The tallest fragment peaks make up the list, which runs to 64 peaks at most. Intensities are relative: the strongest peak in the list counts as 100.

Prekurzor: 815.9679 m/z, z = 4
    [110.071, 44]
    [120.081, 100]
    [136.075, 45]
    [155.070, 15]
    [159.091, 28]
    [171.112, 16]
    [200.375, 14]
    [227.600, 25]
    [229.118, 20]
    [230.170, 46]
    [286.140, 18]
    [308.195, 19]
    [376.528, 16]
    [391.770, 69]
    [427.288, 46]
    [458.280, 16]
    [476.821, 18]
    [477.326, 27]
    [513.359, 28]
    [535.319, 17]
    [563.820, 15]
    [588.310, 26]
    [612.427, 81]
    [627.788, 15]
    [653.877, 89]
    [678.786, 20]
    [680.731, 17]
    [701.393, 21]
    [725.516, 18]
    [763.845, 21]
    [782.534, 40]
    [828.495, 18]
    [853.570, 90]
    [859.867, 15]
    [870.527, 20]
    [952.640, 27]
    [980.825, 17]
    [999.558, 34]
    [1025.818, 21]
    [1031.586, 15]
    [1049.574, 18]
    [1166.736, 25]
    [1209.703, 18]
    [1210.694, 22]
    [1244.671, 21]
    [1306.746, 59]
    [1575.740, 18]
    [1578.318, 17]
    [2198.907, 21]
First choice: [TMT6plex]-IVAVIGAVVDVQFDEGLPPILNALEVQGR (prob. 90%)
Molecular formula: C146[13C]4H247N36[15N]O43; Calculated mass: 3259.8383 Da; Precursor error: +1.3 ppm; Share of listed intensity explained: 52%; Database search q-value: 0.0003; Source protein: ATP synthase F(1) complex catalytic subunit beta, mitochondrial (Atp5f1b, P56480); Location: 63-91; Observed mass: 3259.842 Da; Order not shown by the fragments: I1-A3, V9-D10, V11-L17, P19-I20, L21-A23, E25-R29
Interpreted peaks: 120.081 (imm. F), 171.112 (VA internal), 229.118 (EV internal), 230.170 (whole tag), 308.195 (LPP internal), 513.359 (b3), 588.310 (y5), 612.427 (b4), 653.877 (y12++), 701.393 (y6), 725.516 (b5), 782.534 (b6), 853.570 (b7), 952.640 (b8), 999.558 (y9), 1166.736 (b10), 1209.703 (y11), 1306.746 (y12)

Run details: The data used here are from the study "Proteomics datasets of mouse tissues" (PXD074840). Species: Mus musculus. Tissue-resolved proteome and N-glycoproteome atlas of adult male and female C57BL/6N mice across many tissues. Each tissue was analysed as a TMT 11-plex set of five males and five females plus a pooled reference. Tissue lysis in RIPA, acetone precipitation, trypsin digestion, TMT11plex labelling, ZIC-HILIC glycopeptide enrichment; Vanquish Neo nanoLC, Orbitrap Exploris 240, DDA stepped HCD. For digestion, trypsin was used. Mass spectrometer Orbitrap Exploris 240, fragmentation HCD.